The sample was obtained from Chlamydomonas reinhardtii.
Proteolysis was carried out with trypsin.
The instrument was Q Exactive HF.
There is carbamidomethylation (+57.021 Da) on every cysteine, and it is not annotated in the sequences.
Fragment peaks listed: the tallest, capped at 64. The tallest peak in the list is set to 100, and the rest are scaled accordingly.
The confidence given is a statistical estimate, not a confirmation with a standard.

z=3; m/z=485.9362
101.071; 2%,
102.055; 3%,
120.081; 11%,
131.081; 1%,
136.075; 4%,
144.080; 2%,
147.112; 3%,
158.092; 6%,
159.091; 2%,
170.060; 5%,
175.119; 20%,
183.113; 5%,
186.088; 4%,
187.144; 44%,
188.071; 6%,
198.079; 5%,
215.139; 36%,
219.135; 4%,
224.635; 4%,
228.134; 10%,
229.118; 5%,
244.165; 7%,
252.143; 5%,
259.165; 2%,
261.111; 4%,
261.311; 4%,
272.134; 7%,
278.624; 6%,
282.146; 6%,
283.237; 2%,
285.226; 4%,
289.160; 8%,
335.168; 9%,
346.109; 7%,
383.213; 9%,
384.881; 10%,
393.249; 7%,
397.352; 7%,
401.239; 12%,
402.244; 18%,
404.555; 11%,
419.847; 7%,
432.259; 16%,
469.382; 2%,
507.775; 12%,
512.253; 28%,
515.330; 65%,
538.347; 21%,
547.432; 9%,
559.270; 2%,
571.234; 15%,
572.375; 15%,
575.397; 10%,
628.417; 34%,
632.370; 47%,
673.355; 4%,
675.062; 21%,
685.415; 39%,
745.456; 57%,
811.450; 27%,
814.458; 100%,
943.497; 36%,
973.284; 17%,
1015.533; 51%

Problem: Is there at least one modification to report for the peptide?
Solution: None.

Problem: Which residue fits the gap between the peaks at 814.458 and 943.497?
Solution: The residue matching the gap of 129.039 is glutamate (E), residue mass 129.043.

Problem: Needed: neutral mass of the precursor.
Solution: 1454.787 Da, found by subtracting 1.00728 from the m/z and multiplying the difference by 3.

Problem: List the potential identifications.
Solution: TLLNAEEFHILR [very high, 99%]

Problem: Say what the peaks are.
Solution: 102.055 E immonium | 120.081 F immonium | 158.092 y1-NH3 | 175.119 y1 | 187.144 a2 | 215.139 b2 | 507.775 y8++ | 538.347 y4 | 685.415 y5 | 814.458 y6 | 943.497 y7

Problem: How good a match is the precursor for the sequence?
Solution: The m/z should be 485.9367 in theory, so the error is -1.0 ppm.

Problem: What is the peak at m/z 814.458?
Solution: m/z 814.458, ion y6, the last 6 residues (EFHILR), charge 1+.